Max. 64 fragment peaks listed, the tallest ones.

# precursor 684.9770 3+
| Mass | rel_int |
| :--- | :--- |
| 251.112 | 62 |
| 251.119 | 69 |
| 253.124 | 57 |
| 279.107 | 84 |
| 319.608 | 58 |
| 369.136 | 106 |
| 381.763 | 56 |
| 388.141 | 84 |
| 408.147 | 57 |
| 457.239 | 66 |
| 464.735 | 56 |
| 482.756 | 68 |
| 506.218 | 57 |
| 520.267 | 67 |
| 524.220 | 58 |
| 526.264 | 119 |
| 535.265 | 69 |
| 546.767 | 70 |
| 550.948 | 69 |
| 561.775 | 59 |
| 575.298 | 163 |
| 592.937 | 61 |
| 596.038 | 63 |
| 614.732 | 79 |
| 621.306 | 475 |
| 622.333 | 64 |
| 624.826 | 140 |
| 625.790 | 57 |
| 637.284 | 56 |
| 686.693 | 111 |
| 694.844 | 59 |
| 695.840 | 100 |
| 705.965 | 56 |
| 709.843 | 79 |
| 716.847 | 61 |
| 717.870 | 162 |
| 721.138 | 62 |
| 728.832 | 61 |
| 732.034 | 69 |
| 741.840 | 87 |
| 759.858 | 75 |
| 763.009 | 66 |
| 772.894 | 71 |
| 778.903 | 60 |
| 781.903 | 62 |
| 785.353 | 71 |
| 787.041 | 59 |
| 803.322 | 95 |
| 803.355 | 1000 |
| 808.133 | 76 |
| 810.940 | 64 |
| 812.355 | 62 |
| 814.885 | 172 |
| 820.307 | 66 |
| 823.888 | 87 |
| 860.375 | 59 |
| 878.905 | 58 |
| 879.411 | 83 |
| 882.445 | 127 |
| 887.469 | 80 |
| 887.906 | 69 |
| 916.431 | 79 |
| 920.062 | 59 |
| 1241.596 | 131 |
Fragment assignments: y(7) = 803.355, y(8) +I = 916.431, y(11) +PDL = 1241.596, y(11)²⁺ = 621.306, y(12)²⁺ +F = 694.844, y(15)²⁺ +EQE = 887.906, y(7)-H2O = 785.353, y(14)-NH3²⁺ = 814.885, y(15)-H2O²⁺ = 878.905, y(15)-NH3²⁺ = 879.411, a(2) = 251.119
Possible identities: {"FMEQEFPDLIPHMSTCK": "fairly confident, 85%"}
Molecular formula: C91H137N21O27S3
Calculated mass: 2051.9155 Da
Error: -3.1 ppm
Bonds covered: 5 of 16
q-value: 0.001
Protein: NAD(P)H-quinone oxidoreductase subunit I, chloroplastic (NEF87_001209, A0ABY6HR14)
Position in protein: 307-323
Taxon: Candidatus Lokiarchaeum
Neutral mass: 2051.909 Da
Order taken from the database: F1-M2, E3-E5, P7-L9, P11-K17

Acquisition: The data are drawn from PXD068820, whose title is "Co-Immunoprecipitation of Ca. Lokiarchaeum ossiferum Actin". The origin of the sample is Candidatus Lokiarchaeum ossiferum. Sample details: material: formaldehyde-crosslinked cell lysate; treatment: anti-Lokiactin antibody pull-down; extract: immunoprecipitation, on-bead digest. The proteins underwent trypsin digestion. Measurements were performed with timsTOF HT as the instrument.